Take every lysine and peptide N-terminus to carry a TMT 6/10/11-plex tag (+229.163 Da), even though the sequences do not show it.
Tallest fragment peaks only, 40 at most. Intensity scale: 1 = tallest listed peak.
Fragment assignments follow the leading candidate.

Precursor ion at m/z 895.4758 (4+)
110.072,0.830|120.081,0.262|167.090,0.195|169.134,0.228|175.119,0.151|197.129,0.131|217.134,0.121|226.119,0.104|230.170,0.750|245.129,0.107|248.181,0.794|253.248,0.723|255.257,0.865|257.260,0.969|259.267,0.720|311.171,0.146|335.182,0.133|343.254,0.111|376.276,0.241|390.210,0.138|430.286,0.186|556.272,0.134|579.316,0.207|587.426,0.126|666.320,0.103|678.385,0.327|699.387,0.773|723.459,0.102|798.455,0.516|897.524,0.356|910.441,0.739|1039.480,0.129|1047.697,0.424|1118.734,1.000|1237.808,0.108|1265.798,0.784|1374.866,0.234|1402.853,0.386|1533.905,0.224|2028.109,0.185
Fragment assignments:
  110.072 immonium H
  120.081 immonium F
  175.119 y1+
  230.170 whole tag
  311.171 int(PVN)
  390.210 y4+
  587.426 b1+
  666.320 y6+
  910.441 y8+
  1039.480 y9+
  1047.697 b5+
  1118.734 b6+
  1237.808 a7+
  1265.798 b7+
  1374.866 a8+
  1402.853 b8+
  1533.905 b9+
  2028.109 b15-H2O+
Match: KLYIAAFHMPPSSGSAPVNLEPFFESAGR
Conf.: 90%
Modified residues: only the fixed ones
Formula: C160[13C]8H254N38[15N]2O44S
Share of listed intensity explained: 46%
Bonds covered: 11 of 28
Precursor neutral mass: 3577.874 Da
Order not fixed by the main ion series: L2-A5, P10-L20, P22-F23, F24-E25, S26-G28

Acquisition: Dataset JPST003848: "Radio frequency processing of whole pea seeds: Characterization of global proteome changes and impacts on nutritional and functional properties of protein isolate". Species: Lathyrus oleraceus subsp. oleraceus. Sample details: material: seed protein isolate. Proteins were proteolysed with trypsin. Run on Q Exactive.